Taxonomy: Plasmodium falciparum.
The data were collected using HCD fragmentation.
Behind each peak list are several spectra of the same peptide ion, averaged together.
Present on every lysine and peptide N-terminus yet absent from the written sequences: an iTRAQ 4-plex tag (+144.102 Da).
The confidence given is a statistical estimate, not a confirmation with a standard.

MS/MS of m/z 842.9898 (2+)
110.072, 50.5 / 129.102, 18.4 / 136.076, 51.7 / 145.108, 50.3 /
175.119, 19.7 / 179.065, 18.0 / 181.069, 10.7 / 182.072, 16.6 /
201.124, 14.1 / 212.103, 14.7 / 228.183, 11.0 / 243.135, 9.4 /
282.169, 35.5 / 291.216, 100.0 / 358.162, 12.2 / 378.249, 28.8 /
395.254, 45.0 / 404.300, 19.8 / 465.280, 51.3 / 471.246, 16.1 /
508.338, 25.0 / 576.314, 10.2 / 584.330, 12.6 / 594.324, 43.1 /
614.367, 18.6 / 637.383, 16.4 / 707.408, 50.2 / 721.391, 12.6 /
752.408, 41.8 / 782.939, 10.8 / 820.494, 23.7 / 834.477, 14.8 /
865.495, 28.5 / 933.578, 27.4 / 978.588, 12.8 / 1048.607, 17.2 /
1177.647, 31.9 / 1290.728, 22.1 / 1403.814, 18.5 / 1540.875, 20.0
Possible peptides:
1. HLIEDLIIESSK | 0.99
Theoretical neutral mass: 1683.9651 Da; Intensity explained: 73%; Order not shown by the fragments: none
Interpreted peaks: 110.072 -> immonium H; 145.108 -> intact tag; 243.135 -> internal IE; 282.169 -> b1; 291.216 -> y1; 358.162 -> internal IED; 378.249 -> y2; 395.254 -> b2; 465.280 -> y3; 471.246 -> internal LIED; 508.338 -> b3; 576.314 -> y4-H2O; 594.324 -> y4; 637.383 -> b4; 707.408 -> y5; 752.408 -> b5; 820.494 -> y6; 834.477 -> precursor-NH3++; 865.495 -> b6; 933.578 -> y7; 1048.607 -> y8; 1177.647 -> y9; 1290.728 -> y10; 1403.814 -> y11